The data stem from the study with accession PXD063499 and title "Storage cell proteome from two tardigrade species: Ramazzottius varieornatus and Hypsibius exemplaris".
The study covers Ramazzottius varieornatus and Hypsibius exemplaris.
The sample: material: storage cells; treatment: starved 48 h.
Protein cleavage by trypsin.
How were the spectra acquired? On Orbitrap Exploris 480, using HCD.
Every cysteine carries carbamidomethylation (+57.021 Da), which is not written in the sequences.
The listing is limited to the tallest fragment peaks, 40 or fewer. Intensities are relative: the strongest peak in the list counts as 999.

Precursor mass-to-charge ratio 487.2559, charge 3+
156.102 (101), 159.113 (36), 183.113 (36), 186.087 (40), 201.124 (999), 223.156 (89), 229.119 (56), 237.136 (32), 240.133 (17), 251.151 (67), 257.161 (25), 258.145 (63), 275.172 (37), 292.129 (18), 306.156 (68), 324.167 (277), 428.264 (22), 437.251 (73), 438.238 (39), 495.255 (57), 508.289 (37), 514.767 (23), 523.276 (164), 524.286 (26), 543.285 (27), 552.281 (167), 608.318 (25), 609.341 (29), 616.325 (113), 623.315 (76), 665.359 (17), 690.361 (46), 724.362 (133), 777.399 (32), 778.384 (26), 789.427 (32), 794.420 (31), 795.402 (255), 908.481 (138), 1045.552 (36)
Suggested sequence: DISVHIATAGGYQK
Chance of being right: 99%
Next best: n/a
Elemental formula: C64H102N18O21; Neutral mass: 1458.746 Da
Fragment assignments:
201.124,a2
324.167,internal SVH
795.402,y8
552.281,b5
523.276,y10^2
908.481,b9
724.362,y7
616.325,y12^2
223.156,internal HI-CO
623.315,y6
437.251,internal ISVH
306.156,internal SVH-H2O
251.151,internal HI
258.145,y2-NH3
495.255,y4
229.119,b2
186.087,internal AGG
438.238,y3
275.172,y2
1045.552,y10
777.399,y8-H2O
237.136,internal VH
524.286,a5
778.384,y8-NH3
257.161,y2-H2O
514.767,y10-NH3^2
292.129,internal YQ
665.359,b6